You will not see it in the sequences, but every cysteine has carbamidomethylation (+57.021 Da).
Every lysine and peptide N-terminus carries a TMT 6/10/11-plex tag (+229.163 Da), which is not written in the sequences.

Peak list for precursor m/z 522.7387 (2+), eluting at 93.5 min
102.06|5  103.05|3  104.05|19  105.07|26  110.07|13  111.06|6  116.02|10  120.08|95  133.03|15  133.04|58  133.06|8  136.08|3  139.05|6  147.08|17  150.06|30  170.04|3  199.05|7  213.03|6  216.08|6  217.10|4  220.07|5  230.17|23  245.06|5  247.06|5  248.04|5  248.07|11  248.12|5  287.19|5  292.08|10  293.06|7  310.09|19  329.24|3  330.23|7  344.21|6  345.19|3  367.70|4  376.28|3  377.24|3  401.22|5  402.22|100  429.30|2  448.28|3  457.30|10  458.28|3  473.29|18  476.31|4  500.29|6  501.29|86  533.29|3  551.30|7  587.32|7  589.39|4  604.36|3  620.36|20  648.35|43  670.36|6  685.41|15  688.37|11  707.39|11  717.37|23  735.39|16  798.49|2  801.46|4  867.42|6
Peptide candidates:
* GDVFSCM | 0.99
PTMs: only the fixed ones; Precursor error: +0.9 ppm; Explained intensity: 67%; Bond coverage: 6 of 6; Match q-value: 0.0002; Neutral mass: 1043.463 Da; Cleavage: one end was not made by the enzyme; Order not shown by the fragments: none
Marked peaks:
102.06|5(unknown)  103.05|3(unknown)  104.05|19(M immonium)  105.07|26(unknown)  110.07|13(unknown)  111.06|6(unknown)  116.02|10(unknown)  120.08|95(F immonium)  133.03|15(unknown)  133.04|58(C(cam) immonium)  133.06|8(unknown)  136.08|3(unknown)  139.05|6(unknown)  147.08|17(unknown)  150.06|30(y1)  170.04|3(unknown)  199.05|7(unknown)  213.03|6(unknown)  216.08|6(unknown)  217.10|4(unknown)  220.07|5(SC-CO internal)  230.17|23(cleaved tag)  245.06|5(unknown)  247.06|5(unknown)  248.04|5(unknown)  248.07|11(SC internal)  248.12|5(unknown)  287.19|5(b1)  292.08|10(y2-H2O)  293.06|7(unknown)  310.09|19(y2)  329.24|3(unknown)  330.23|7(unknown)  344.21|6(unknown)  345.19|3(unknown)  367.70|4(unknown)  376.28|3(unknown)  377.24|3(unknown)  401.22|5(unknown)  402.22|100(b2)  429.30|2(unknown)  448.28|3(unknown)  457.30|10(unknown)  458.28|3(unknown)  473.29|18(a3)  476.31|4(unknown)  500.29|6(unknown)  501.29|86(b3)  533.29|3(unknown)  551.30|7(unknown)  587.32|7(unknown)  589.39|4(unknown)  604.36|3(unknown)  620.36|20(a4)  648.35|43(b4)  670.36|6(unknown)  685.41|15(unknown)  688.37|11(unknown)  707.39|11(a5)  717.37|23(b5-H2O)  735.39|16(b5)  798.49|2(unknown)  801.46|4(unknown)  867.42|6(unknown)

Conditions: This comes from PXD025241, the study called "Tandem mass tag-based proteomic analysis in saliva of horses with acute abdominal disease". The biological source of the sample is Equus caballus. The sample: material: saliva; mixed conditions: acute abdominal disease and healthy horses with pooled internal standard. Protease used: trypsin. Instrument used: Q Exactive Plus.